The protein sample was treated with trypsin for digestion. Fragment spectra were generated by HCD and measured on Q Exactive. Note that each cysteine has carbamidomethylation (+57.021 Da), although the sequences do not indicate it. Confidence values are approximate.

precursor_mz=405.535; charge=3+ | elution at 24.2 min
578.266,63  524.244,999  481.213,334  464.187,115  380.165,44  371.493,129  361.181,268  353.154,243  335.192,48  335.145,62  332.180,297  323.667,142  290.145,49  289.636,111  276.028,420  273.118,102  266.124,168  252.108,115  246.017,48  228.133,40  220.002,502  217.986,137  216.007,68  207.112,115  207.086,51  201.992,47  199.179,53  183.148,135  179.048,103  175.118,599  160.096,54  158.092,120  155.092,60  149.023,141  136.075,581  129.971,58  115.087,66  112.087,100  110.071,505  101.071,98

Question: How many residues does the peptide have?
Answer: 10 residues long.

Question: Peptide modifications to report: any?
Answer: Negative.

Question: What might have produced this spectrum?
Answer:
#1 TNHQPIYADR [99%]

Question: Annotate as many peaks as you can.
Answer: y1 +R at 175.118, y2 +D at 290.145, y3 +A at 361.181, y4 +Y at 524.244, b3 +TNH at 353.154, b4 +Q at 481.213, b5 +P at 578.266, b5++ at 289.636, y1-NH3 at 158.092, y2-NH3 at 273.118, b3-H2O at 335.145, b4-NH3 at 464.187, internal-NH at 252.108, internal-HQ at 266.124, internal-NHQ at 380.165, immonium Q at 101.071, immonium H at 110.071, immonium R-NH3 at 112.087, immonium Y at 136.075

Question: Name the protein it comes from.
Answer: UNC-52/Perlecan, putative (Bm8494, A0A4E9FES7), residues 831 to 840; it is shared, with other genes numbering 1.

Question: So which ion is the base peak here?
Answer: Peak m/z 524.244 -> y4: the last 4 residues (YADR), charge 1+.